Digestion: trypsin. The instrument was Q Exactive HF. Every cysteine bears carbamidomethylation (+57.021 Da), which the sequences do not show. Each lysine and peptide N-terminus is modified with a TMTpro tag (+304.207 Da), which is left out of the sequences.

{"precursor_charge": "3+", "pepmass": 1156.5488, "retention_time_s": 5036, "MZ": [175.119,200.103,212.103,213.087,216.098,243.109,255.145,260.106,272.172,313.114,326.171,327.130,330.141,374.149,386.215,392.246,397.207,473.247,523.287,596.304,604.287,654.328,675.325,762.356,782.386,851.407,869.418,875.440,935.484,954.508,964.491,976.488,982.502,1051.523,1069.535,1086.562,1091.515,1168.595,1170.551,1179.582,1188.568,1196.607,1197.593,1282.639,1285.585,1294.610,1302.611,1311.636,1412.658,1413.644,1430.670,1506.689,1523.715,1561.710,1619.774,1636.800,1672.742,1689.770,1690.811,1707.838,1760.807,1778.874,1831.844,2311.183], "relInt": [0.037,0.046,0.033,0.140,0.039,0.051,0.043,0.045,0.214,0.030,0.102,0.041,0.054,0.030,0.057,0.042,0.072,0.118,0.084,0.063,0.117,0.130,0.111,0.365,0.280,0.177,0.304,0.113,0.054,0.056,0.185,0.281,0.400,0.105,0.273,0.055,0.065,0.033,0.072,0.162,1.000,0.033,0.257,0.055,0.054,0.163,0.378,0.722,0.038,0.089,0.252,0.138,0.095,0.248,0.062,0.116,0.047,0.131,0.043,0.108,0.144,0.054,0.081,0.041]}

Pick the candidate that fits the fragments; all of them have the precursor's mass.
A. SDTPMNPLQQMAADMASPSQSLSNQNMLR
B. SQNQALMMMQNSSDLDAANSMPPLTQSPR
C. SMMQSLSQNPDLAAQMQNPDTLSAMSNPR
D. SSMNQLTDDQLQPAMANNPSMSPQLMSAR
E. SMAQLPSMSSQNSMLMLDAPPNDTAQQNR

SMMQSLSQNPDLAAQMQNPDTLSAMSNPR, candidate C.

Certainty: very strong
Interpreted peaks:
  175.119 y1
  200.103 AQ internal
  212.103 NP internal
  213.087 PD internal
  216.098 QS internal
  243.109 QN internal
  255.145 y2-NH3
  260.106 MQ internal
  272.172 y2
  326.171 PDL internal
  327.130 NPD internal
  330.141 SQN internal
  374.149 MQN internal
  386.215 y3
  392.246 b1
  397.207 PDLA internal
  473.247 y4
  523.287 b2
  596.304 PDLAAQ internal
  604.287 y5
  654.328 b3
  675.325 y6
  762.356 y7
  782.386 b4
  851.407 b5-H2O
  869.418 b5
  875.440 y8
  954.508 a6
  964.491 b6-H2O
  976.488 y9
  982.502 b6
  1051.523 b7-H2O
  1069.535 b7
  1091.515 y10
  1170.551 y11-H2O
  1179.582 b8-H2O
  1188.568 y11
  1197.593 b8
  1285.585 y12-NH3
  1294.610 b9-NH3
  1302.611 y12
  1311.636 b9
  1412.658 y13-H2O
  1413.644 y13-NH3
  1430.670 y13
  1506.689 b11-NH3
  1523.715 b11
  1561.710 y14
  1619.774 b12-NH3
  1636.800 b12
  1672.742 y15-NH3
  1689.770 y15
  1690.811 b13-NH3
  1707.838 b13
  1760.807 y16
  1778.874 b14
  1831.844 y17